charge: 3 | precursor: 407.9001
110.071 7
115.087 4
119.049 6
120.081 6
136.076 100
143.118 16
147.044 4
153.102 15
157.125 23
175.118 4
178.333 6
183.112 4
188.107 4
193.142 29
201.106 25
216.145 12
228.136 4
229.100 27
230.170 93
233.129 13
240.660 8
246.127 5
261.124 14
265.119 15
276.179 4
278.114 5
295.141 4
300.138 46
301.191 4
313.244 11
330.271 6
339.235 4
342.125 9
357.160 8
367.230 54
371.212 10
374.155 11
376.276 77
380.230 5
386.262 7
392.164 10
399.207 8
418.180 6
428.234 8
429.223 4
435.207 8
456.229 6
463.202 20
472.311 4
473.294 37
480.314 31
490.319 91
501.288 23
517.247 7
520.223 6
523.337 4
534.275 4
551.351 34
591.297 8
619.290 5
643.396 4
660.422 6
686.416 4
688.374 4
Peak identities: y1 = 376.276, y2 = 490.319, y4 = 660.422, b2 = 261.124, b3 = 392.164, b4 = 463.202, b6 = 619.290, y2-H2O = 472.311, y2-NH3 = 473.294, y4-NH3 = 643.396, b3-H2O = 374.155, a2 = 233.129, a4 = 435.207, a6 = 591.297, int. AVG = 228.136, int. PMA = 300.138, int. PMAV = 399.207, int. PMAVG = 456.229, immonium Y = 136.076, intact tag = 230.170
Assignment: YPMAVGLNK[TMT6plex], probability 0.99
PTMs: a TMT 6/10/11-plex tag on K9
Elemental formula: C53[13C]4H93N12[15N]O14S
Mass error: -0.4 ppm
Matched intensity: 54%
Backbone bonds with an ion: 7 of 8
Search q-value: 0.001
Protein match: Large ribosomal subunit protein eL36 (RPL36, Q9Y3U8)
Location: 5-13
Species: Homo sapiens
Order not shown by the fragments: Y1-P2

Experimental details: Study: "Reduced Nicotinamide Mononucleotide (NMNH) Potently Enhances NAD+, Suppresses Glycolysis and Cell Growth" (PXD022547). The sample was sourced from Homo sapiens. Sample details: material: cultured cells. Proteolytic enzyme: trypsin. The fragmentation method was HCD, and the measurements were made on Orbitrap Fusion Lumos.